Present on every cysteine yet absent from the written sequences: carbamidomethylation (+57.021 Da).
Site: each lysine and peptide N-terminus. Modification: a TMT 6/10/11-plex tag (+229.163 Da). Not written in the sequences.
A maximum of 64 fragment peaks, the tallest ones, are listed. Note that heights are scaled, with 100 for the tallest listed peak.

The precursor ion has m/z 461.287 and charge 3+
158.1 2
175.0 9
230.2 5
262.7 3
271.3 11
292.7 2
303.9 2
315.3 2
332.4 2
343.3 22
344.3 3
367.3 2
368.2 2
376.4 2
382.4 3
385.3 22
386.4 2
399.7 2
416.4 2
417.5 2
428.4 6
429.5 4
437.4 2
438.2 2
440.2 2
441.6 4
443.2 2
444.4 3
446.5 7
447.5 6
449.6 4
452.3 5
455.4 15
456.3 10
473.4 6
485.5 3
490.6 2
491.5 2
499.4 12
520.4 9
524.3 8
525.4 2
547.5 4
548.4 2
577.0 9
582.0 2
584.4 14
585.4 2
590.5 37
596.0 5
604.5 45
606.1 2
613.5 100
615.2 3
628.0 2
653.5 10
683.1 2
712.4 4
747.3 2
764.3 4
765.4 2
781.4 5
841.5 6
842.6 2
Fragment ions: y1-NH3 = 158.1; y1 = 175.0; y4²⁺ = 271.3; b1 = 343.3; y3-H2O = 367.3; y3 = 385.3; y3 iso1 = 386.4; a2 = 428.4; b6²⁺ = 499.4; y8²⁺ = 520.4; y4-NH3 = 524.3; y4-NH3 iso1 = 525.4; b3 = 584.4; b3 iso1 = 585.4; b8²⁺ = 604.5; b4 = 712.4; y6-NH3 = 781.4; b5 = 841.5; b5 iso1 = 842.6
Putative peptide: LLQQERPIR 0.99
Molecular formula: C58[13C]4H109N18[15N]O16
Theoretical neutral mass: 1380.8404 Da
Matched intensity: 38%
Cleavages seen: 6 of 8
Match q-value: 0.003
Neutral mass: 1380.839 Da
Cleavage: one end was not made by the enzyme
Residues the ladder does not order: L2-Q3, P7-I8

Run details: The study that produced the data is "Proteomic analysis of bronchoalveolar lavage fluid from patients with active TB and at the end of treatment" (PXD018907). The material is from Homo sapiens. Recorded for this sample: material: bronchoalveolar lavage fluid supernatant; mixed groups: active TB pretreatment and end of treatment in one TMT set; extract: albumin and IgG depleted, C18 StageTip fractionated peptides; fraction: fraction 4. The peptides result from digestion with trypsin. Instrument = Orbitrap Fusion Lumos; fragmentation = CID. Expect fragment mass errors of up to 0.5 m/z.